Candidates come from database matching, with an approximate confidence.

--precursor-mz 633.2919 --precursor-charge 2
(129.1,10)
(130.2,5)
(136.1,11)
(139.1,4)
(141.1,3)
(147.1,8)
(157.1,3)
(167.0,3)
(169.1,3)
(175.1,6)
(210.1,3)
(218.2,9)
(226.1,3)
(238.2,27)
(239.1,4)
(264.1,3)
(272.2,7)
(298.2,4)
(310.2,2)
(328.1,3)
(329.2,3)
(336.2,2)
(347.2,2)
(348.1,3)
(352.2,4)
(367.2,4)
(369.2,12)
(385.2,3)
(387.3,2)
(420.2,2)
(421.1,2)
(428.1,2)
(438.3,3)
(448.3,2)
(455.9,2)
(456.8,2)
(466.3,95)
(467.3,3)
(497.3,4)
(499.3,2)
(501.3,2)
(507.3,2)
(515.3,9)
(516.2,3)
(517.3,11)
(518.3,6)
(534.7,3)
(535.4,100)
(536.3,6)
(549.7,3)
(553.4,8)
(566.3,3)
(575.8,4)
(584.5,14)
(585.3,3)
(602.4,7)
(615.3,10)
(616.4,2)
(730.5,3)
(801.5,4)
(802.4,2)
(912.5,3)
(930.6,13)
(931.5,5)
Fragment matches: [(129.1, "y1-H2O"), (147.1, "y1"), (167.0, "b2-H3PO4"), (218.2, "y2"), (238.2, "b3-H3PO4"), (336.2, "b3"), (347.2, "y3"), (367.2, "b4-H3PO4"), (438.3, "b5-H3PO4"), (515.3, "y5"), (516.2, "y5 13C"), (536.3, "b5"), (566.3, "b6-H3PO4"), (602.4, "y6"), (730.5, "y7"), (801.5, "y8"), (802.4, "y8 13C"), (912.5, "y9-H2O"), (930.6, "y9"), (931.5, "y9 13C")]
Peptide call: S(ph)PAEAKSPAEAK (99%)
Elemental formula: C50H85N14O22P; Calculated monoisotopic mass: 1264.5700 Da; Matched intensity: 25%; Cleavages seen: 8 of 11; Taxon: Mus musculus; Measured neutral mass: 1264.569 Da; Residues whose order the peaks leave open: S1-A3, P8-A9

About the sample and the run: Origin (species): Mus musculus. Note that the instrument was Orbitrap Fusion Lumos. Fragment m/z values are accurate only to about 0.5.